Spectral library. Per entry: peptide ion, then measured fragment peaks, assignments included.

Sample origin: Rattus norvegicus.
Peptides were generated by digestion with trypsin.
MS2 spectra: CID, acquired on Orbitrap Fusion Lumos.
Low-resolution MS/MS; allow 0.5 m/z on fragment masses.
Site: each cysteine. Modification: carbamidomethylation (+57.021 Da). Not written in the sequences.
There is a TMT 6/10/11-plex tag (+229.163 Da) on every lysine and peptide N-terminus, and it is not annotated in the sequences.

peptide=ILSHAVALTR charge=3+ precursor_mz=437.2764
175.13;22 y1
179.14;13
276.17;31 y2
309.89;12
317.93;41
318.85;11
322.24;10
325.86;22
326.93;396
331.69;183
332.30;80
340.69;710 b4^2+
341.30;278
343.27;12
362.17;38
362.81;30
367.39;24
376.40;999 b5^2+
384.46;64
389.27;101 y3
390.29;23 y3 M+1
411.71;89
412.42;37
416.28;63
417.21;20
421.51;16
422.73;24
423.56;18
425.73;271 b6^2+
426.38;112
427.54;14
428.59;44
431.46;228 prec-18^3+
456.30;46 b2
457.34;11 b2 M+1
458.35;23
460.26;434 y4
461.25;240
461.90;75
467.82;16
517.75;18
518.44;14
525.34;53 b3-18
526.38;18 b3-18 M+1
542.33;14
543.36;197 b3
544.33;66 b3 M+1
559.33;552 y5
560.31;183 y5 M+1
561.33;24
568.25;14
577.60;19
630.33;371 y6
631.33;129 y6 M+1
632.33;24
680.39;43 b4
681.36;13 b4 M+1
717.38;11
Confidence in the match: almost certain

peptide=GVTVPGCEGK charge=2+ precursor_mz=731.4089
230.23;27
287.22;40 b1
358.21;35
376.23;17
386.27;67 b2
433.31;98 y2
443.23;32
459.25;21 a3
469.33;28 b3-18
486.62;13
487.33;250 b3
514.37;15
542.35;63
558.35;118 a4
562.41;28 y3
568.36;103 b4-18
586.35;444 b4
587.15;21
652.64;19
653.46;22
683.24;12
685.87;22
699.24;11
709.34;44
715.33;14
719.41;21
722.37;82
779.36;53 y5
858.42;14 y6-18
875.57;28
876.45;999 y6
877.44;49 y6 M+1
900.54;14 b7
975.57;70 y7
1001.47;10
1029.60;62 b8
1076.59;133 y8
1077.53;17 y8 M+1
1086.59;15 b9
1104.56;16
1175.70;24 y9
1232.71;40
1286.79;10
1303.71;48
1304.71;67
1305.72;68
1306.73;18
1307.73;37
Confidence in the match: almost certain

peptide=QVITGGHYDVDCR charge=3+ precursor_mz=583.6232
318.13;24 y2-17
335.19;440 y2
336.17;33
358.23;14
376.24;10
432.22;64
438.67;14
447.87;137
450.12;18
452.66;14
457.20;25 b2
461.82;195 b7^2+
482.82;44 y7^2+
511.40;17
529.44;47
539.80;25 y9^2+
543.43;96 b8^2+
547.78;20
549.22;48 y4
551.57;14
552.48;11
565.54;27
566.59;10
567.57;13
568.91;21
570.35;35 b3
571.64;34
574.51;43
577.67;60
600.96;156 b9^2+
602.10;10
630.25;12
636.26;11
650.31;49 b10^2+
651.00;12
664.30;107 y5
665.27;14 y5 M+1
671.44;30 b4
699.05;62
707.30;28
708.04;999 b11^2+
728.44;22 b5
735.46;74
744.29;11
785.47;113 b6
786.53;24 b6 M+1
796.10;10
796.84;13
827.34;144 y6
828.38;35 y6 M+1
845.39;11
922.55;20 b7
Confidence in the match: almost certain